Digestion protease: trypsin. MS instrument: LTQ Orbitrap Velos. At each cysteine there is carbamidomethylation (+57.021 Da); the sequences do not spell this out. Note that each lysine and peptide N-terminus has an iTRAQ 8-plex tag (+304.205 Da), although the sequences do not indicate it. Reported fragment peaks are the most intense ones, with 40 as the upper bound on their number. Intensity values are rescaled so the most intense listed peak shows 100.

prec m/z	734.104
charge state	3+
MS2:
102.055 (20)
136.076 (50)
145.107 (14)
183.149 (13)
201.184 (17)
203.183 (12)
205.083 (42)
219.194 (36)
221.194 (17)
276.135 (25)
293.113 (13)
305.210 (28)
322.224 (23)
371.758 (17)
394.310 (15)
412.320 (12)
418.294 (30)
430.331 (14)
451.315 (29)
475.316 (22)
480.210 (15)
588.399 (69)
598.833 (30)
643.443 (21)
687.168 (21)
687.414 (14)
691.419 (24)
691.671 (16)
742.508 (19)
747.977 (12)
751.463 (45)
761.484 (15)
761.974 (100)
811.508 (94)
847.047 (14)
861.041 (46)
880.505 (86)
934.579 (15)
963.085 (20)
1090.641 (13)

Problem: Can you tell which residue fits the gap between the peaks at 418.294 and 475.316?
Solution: With a residue mass of 57.021, glycine (G) matches the gap of 57.022.

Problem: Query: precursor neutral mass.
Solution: Mass (neutral) 2199.290 Da, computed as (m/z − 1.00728) × 3.

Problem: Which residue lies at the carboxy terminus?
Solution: Aspartate (D)

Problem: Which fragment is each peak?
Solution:
b8++: 761.974
b9++: 811.508
b5: 880.505
b3: 588.399
imm(Y): 136.076
b10++: 861.041
b4: 751.463
y2: 205.083
b1: 418.294
whole tag: 305.210
int FGA: 276.135
b2: 475.316
int PIK: 643.443
imm(E): 102.055
b12++: 963.085
int PIKV: 742.508
y5: 480.210
b11++: 934.579
int YE: 293.113
b7: 1090.641

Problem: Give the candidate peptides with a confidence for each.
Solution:
1. LGLYEPIKVVFGAAD: 0.99

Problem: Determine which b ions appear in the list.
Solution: b1, b2, b3, b4, b5, b7, b8, b9, b10, b11 and b12.